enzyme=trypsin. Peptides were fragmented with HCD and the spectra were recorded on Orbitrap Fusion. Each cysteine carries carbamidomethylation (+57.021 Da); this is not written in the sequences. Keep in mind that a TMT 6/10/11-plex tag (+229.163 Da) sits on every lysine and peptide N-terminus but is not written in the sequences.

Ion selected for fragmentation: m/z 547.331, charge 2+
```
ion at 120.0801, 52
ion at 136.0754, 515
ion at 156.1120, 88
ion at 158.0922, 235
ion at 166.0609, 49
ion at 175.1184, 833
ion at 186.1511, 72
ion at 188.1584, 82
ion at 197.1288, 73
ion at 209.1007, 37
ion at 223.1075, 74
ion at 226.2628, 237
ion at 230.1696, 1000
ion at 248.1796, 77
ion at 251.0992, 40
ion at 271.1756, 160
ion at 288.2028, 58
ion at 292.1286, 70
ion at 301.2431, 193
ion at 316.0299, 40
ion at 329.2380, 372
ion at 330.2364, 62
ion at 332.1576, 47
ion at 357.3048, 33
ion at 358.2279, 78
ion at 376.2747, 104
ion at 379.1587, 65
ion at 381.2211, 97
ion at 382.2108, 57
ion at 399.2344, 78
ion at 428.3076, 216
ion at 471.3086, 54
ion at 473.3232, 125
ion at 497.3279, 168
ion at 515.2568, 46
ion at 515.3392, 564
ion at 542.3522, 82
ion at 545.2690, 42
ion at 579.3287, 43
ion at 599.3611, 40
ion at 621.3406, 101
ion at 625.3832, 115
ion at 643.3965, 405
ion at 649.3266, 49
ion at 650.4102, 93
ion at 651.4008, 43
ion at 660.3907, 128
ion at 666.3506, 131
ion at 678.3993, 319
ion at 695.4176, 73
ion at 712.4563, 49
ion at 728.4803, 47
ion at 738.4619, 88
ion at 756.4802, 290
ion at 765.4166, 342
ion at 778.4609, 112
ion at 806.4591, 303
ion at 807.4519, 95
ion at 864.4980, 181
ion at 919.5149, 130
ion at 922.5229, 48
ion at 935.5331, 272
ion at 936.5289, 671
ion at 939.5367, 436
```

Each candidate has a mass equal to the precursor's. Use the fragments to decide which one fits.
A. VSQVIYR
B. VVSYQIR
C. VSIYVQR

Final answer: B, VVSYQIR.

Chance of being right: 0.99
Ion assignments:
y1	175.1184
y2	288.2028
y4	579.3287
y5	666.3506
y6	765.4166
b1	329.2380
b2	428.3076
b3	515.3392
b4	678.3993
b5	806.4591
y1-17	158.0922
y2-17	271.1756
y3-17	399.2344
y5-17	649.3266
b3-18	497.3279
b4-18	660.3907
a1	301.2431
a4	650.4102
a5	778.4609
internal-YQ	292.1286
internal-SYQ	379.1587
imm Y	136.0754
cleaved tag	230.1696